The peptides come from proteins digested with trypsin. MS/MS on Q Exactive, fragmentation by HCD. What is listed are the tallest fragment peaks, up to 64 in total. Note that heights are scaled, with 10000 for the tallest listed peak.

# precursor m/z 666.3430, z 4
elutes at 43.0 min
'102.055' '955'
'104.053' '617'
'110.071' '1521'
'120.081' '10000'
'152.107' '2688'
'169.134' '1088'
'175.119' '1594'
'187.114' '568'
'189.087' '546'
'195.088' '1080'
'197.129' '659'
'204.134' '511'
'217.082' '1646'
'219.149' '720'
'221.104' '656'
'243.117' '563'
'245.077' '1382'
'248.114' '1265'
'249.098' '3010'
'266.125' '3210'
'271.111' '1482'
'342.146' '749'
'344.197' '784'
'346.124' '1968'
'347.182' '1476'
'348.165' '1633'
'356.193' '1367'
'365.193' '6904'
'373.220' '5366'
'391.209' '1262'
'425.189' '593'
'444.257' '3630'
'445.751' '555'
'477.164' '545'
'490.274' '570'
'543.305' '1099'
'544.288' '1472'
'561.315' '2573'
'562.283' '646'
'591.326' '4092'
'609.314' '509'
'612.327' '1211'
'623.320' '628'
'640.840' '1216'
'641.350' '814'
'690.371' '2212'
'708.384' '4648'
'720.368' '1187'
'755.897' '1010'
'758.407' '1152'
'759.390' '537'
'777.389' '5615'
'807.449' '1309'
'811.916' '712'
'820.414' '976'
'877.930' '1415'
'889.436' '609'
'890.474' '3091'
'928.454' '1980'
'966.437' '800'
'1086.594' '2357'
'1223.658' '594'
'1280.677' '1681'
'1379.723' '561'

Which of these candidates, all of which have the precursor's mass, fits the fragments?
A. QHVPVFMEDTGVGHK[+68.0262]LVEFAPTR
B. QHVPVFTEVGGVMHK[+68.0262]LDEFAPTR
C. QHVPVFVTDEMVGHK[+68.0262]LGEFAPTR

The peptide is QHVPVFVTDEMVGHK[+68.0262]LGEFAPTR (C). The b and y ions that match come to 10 for A, 10 for B and 23 for C.

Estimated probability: 0.99
What each peak is: 175.119 = y1 +R, 373.220 = y3 +PT, 187.114 = y3^2, 444.257 = y4 +A, 591.326 = y5 +F, 720.368 = y6 +E, 777.389 = y7 +G, 890.474 = y8 +L, 1086.594 = y9 +K[+68.0262], 1223.658 = y10 +H, 612.327 = y10^2, 1280.677 = y11 +G, 640.840 = y11^2, 690.371 = y12^2 +V, 755.897 = y13^2 +M, 820.414 = y14^2 +E, 877.930 = y15^2 +D, 928.454 = y16^2 +T, 266.125 = b2 +QH, 365.193 = b3 +V, 561.315 = b5 +PV, 708.384 = b6 +F, 807.449 = b7 +V, 356.193 = y3-NH3, 248.114 = b2-H2O, 249.098 = b2-NH3, 347.182 = b3-H2O, 348.165 = b3-NH3, 543.305 = b5-H2O, 544.288 = b5-NH3, 445.751 = b8-H2O^2, 169.134 = internal-VP-CO, 189.087 = internal-TD-CO, 195.088 = internal-GH, 197.129 = internal-VP, 217.082 = internal-TD, 245.077 = internal-DE, 344.197 = internal-PVF, 346.124 = internal-TDE, 391.209 = internal-GHK[+68.0262], 477.164 = internal-TDEM, 490.274 = internal-VGHK[+68.0262], 102.055 = imm. E, 104.053 = imm. M, 110.071 = imm. H, 120.081 = imm. F